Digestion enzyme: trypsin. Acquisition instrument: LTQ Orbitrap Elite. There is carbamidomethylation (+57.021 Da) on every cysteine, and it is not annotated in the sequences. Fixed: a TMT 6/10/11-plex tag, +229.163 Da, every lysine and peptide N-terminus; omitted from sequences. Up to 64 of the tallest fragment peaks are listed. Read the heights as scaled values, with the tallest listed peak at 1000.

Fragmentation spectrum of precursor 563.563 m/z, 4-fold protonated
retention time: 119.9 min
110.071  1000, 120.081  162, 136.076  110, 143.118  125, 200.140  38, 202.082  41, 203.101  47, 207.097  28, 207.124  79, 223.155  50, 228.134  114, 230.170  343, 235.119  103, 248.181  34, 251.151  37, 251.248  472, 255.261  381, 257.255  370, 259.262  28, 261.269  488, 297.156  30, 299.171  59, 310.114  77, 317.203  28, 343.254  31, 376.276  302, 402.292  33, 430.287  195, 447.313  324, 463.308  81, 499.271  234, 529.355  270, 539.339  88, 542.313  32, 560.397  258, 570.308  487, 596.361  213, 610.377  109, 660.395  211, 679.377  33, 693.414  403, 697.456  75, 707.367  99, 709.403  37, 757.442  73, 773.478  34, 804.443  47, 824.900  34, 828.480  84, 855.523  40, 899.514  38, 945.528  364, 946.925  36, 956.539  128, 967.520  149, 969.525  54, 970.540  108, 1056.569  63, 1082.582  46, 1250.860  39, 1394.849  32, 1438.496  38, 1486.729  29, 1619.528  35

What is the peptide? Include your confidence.
SLVMIGDHLPHEPGYK - high, 99%

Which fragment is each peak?
imm H: 110.071
imm Y: 136.076
intact tag: 230.170
int(GDH): 310.114
b1: 317.203
y1: 376.276
a2: 402.292
b2: 430.287
b3: 529.355
y2: 539.339
y3: 596.361
b4: 660.395
y4: 693.414
b5: 773.478
y5-H2O: 804.443
b7: 945.528
y7: 1056.569
b8: 1082.582